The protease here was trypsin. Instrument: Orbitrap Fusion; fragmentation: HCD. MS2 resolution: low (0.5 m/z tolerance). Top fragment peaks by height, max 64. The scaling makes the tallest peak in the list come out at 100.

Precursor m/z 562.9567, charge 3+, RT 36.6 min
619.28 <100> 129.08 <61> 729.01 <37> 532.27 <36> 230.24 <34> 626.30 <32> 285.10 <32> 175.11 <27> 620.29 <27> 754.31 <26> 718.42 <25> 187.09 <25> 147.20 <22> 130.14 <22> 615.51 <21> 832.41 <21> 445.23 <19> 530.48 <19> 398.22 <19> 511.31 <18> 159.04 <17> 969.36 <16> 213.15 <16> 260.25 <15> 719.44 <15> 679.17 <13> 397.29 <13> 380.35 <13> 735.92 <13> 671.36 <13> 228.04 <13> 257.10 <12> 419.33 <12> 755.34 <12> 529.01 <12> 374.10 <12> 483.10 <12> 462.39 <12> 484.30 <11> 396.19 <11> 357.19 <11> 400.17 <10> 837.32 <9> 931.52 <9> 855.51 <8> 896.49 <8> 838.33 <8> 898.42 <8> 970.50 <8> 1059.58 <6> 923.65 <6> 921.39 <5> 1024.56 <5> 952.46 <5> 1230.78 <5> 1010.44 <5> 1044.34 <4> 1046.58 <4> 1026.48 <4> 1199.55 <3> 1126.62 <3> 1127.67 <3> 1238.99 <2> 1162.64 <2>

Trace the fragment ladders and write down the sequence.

For the precursor at m/z 562.9567 in charge state 3+, the neutral mass is 1685.848 Da.

Reading the y ions from the C-terminus, with water plus a proton (19.018) as the start:
y1 175.11: +156.09 = R
y3 374.10: +198.99 = a gap consistent with A + K/Q
y4 445.23: +71.13 = A
y5 532.27: +87.04 = S
y6 619.28: +87.01 = S
y7 718.42: +99.14 = V
y8 832.41: +113.99 = N
Last y ion to whole peptide (MH+): 854.45 = an unread stretch

The b ions, taken from the N-terminus, build up from a proton (1.007):
b2 285.10: +284.09 = a gap consistent with F + H, or H + M(+15.99), or K/Q + R
b3 398.22: +113.12 = L/I
b4 511.31: +113.09 = L/I
b5 626.30: +114.99 = D
b6 754.31: +128.01 = K/Q
b7 855.51: +101.20 = T
b8 969.36: +113.85 = N

Partial sequence: [gap 284.09]LLD(K/Q)TNVSSA[gap 198.99]R. Read L as L or I.

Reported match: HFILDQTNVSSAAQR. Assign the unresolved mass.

284.09 Da is HF, whose residues add up to 284.127.
198.99 Da is AQ, whose residues add up to 199.096.
Peptide mass: 1685.849 Da (calculated).

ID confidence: high
Ions assigned: y1 at 175.11, a2 at 257.10, b2 at 285.10, y3-NH3 at 357.19, y3 at 374.10, b3 at 398.22, b7-H2O 2+ at 419.33, y4 at 445.23, b4 at 511.31, y5 at 532.27, y6 at 619.28, y6 isotope at 620.29, b5 at 626.30, y7 at 718.42, y7 isotope at 719.44, b6 at 754.31, b6 isotope at 755.34, y8 at 832.41, b7 at 855.51, b8-NH3 at 952.46, b8 at 969.36, b8 isotope at 970.50